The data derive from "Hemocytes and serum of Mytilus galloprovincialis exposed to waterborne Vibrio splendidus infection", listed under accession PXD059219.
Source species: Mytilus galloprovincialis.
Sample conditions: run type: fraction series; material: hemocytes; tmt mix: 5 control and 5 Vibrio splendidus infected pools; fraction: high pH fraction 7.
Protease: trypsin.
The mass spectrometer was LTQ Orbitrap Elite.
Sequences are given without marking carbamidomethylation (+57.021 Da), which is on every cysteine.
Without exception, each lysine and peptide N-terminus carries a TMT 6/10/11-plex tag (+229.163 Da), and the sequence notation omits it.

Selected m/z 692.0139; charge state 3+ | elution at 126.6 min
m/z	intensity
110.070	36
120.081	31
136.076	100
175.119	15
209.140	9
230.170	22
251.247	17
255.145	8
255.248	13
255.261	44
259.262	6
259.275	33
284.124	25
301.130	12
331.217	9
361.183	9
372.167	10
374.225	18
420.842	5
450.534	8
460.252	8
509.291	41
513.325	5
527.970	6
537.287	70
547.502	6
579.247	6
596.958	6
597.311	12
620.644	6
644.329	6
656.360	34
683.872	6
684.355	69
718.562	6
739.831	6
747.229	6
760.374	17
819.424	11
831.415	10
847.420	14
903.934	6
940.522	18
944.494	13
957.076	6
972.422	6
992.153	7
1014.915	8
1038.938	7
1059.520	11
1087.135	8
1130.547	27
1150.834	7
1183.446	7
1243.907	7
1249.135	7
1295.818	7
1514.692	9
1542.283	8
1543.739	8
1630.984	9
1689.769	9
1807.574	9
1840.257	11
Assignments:
y1	175.119
y3	361.183
y4	460.252
y5	597.311
y6	760.374
y7	831.415
y8	944.494
y9	1059.520
b2	374.225
b3	537.287
b4	684.355
b5	847.420
b8	1130.547
a3	509.291
a4	656.360
a5	819.424
int. PAD	284.124
int. YH	301.130
int. AYH	372.167
immonium H	110.070
immonium F	120.081
immonium Y	136.076
whole tag	230.170
Proposed peptide: SGYFYPADLAYHVGER
Reliability: 0.99
Chemical formula: C94[13C]4H137N22[15N]O27 | Monoisotopic mass: 2073.0159 Da | Protein: EF-hand domain-containing protein (MGAL_10B077379, A0A8B6GMK6) | Organism: Mytilus galloprovincialis | Cleavage: one end was not made by the enzyme | Order not shown by the fragments: S1-G2, P6-A7, G14-E15